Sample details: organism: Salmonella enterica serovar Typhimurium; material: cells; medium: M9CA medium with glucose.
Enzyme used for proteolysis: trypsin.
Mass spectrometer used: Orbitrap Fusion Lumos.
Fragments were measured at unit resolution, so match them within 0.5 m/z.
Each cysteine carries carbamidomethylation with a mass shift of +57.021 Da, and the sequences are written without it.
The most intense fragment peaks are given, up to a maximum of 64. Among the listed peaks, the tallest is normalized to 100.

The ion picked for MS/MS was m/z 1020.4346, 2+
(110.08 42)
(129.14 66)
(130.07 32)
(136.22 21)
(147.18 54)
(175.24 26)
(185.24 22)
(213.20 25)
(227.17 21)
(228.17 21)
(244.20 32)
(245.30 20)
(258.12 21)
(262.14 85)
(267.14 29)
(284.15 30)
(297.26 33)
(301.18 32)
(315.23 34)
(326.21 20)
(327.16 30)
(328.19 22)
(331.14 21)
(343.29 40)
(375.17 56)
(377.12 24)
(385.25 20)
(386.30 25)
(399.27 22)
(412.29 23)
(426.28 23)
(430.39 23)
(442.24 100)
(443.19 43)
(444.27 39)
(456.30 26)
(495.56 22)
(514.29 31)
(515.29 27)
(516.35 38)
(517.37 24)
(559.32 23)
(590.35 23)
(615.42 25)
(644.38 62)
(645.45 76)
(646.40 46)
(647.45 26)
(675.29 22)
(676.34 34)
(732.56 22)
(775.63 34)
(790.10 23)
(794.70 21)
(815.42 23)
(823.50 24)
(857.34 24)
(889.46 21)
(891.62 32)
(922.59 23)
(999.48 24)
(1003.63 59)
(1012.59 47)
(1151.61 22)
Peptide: (+26.02)-EGNDFYHEMTDSNVIDK
Est. probability: 0.45
Other possibilities: (+26.02)-EGNDFYHEMTDSNVLDK (confidence 0.45)
Mass alone cannot separate the I and L versions.
Neutral mass: 2038.855 Da
Peak assignments under the best match:
(110.08 42) <immonium H>
(129.14 66) <y1-H2O>
(130.07 32) <?>
(136.22 21) <immonium Y>
(147.18 54) <y1>
(175.24 26) <?>
(185.24 22) <a2>
(213.20 25) <b2>
(227.17 21) <?>
(228.17 21) <?>
(244.20 32) <?>
(245.30 20) <?>
(258.12 21) <?>
(262.14 85) <y2>
(267.14 29) <?>
(284.15 30) <?>
(297.26 33) <?>
(301.18 32) <?>
(315.23 34) <?>
(326.21 20) <?>
(327.16 30) <b3>
(328.19 22) <?>
(331.14 21) <?>
(343.29 40) <?>
(375.17 56) <y3>
(377.12 24) <?>
(385.25 20) <?>
(386.30 25) <?>
(399.27 22) <?>
(412.29 23) <?>
(426.28 23) <?>
(430.39 23) <?>
(442.24 100) <b4>
(443.19 43) <?>
(444.27 39) <?>
(456.30 26) <y4-H2O>
(495.56 22) <?>
(514.29 31) <?>
(515.29 27) <?>
(516.35 38) <?>
(517.37 24) <?>
(559.32 23) <?>
(590.35 23) <?>
(615.42 25) <?>
(644.38 62) <?>
(645.45 76) <?>
(646.40 46) <?>
(647.45 26) <?>
(675.29 22) <y6>
(676.34 34) <?>
(732.56 22) <?>
(775.63 34) <?>
(790.10 23) <?>
(794.70 21) <?>
(815.42 23) <?>
(823.50 24) <?>
(857.34 24) <y14++>
(889.46 21) <b7>
(891.62 32) <y8>
(922.59 23) <?>
(999.48 24) <?>
(1003.63 59) <?>
(1012.59 47) <?>
(1151.61 22) <y10>